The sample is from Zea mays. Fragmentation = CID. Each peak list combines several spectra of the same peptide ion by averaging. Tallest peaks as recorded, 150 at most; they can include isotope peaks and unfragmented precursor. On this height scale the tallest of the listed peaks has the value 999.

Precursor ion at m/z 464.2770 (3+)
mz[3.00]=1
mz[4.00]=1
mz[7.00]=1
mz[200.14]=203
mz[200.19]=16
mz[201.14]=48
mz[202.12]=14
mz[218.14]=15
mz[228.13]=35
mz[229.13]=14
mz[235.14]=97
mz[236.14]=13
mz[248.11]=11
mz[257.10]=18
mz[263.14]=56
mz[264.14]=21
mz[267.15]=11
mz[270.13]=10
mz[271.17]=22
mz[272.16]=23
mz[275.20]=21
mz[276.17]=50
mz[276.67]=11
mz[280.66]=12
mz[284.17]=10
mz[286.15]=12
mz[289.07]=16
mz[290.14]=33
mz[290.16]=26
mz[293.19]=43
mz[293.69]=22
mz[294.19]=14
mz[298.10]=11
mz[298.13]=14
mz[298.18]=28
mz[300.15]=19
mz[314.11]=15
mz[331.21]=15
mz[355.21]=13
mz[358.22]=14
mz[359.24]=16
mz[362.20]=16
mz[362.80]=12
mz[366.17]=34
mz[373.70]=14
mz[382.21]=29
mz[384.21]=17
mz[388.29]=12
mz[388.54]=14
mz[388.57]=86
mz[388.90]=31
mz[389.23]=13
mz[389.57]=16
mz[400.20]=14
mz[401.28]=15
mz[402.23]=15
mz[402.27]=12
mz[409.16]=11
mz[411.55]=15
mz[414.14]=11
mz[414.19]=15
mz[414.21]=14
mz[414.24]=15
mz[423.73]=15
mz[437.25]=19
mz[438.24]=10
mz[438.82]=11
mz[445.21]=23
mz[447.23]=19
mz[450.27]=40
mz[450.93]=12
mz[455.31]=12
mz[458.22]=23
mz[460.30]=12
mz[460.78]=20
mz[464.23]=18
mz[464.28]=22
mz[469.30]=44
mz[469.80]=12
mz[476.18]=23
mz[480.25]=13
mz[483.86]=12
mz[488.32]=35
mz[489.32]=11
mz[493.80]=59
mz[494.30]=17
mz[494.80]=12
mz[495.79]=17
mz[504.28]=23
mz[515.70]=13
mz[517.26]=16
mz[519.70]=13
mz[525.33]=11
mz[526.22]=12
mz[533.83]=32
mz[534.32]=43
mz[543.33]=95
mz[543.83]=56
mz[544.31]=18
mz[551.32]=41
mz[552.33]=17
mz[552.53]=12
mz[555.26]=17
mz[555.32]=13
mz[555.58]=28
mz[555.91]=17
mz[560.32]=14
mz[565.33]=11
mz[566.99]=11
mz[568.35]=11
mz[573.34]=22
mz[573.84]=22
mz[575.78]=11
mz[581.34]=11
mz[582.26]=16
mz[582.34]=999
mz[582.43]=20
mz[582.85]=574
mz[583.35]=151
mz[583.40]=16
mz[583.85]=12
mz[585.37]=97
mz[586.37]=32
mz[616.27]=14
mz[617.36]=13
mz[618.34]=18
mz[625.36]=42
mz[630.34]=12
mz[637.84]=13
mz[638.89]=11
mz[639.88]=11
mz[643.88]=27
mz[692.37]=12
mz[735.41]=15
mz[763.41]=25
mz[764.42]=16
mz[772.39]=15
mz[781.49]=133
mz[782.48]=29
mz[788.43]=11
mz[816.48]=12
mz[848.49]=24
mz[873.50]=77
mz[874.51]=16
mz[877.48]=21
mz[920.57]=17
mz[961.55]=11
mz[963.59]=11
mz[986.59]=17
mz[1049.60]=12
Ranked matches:
1. NIPERPVPSLLR [confident, 99%]
Calculated mass: 1389.8092 Da
Explained intensity: 57%
Backbone bonds with an ion: 8 of 11
Residues whose order the peaks leave open: P6-V7, L10-R12
Marked peaks:
y3 +LLR: 401.28
y4 +S: 488.32
y5 +P: 585.37
y5²⁺: 293.19
y7 +PV: 781.49
y8²⁺ +R: 469.30
y9²⁺ +E: 533.83
y10²⁺ +P: 582.34
y10³⁺: 388.57
y11²⁺ +I: 638.89
b2 +NI: 228.13
y2-NH3: 271.17
y5-NH3: 568.35
y8-NH3: 920.57
y8-H2O²⁺: 460.30
y8-NH3²⁺: 460.78
y9-NH3: 1049.60
y10-H2O²⁺: 573.34
y10-NH3²⁺: 573.84
b7-H2O: 788.43
a2: 200.14
parent³⁺: 464.28
ER internal: 286.15
PSL internal: 298.18
PERP internal: 480.25
PVPSL internal: 494.30
a2+i: 201.14
y5²⁺+i: 293.69
y5²⁺+2i: 294.19
y10³⁺+i: 388.90
y10³⁺+2i: 389.23
y10³⁺+3i: 389.57
y8²⁺+i: 469.80
y4+i: 489.32
y10²⁺+i: 582.85
y10²⁺+2i: 583.35
y10²⁺+3i: 583.85
y5+i: 586.37
y7+i: 782.48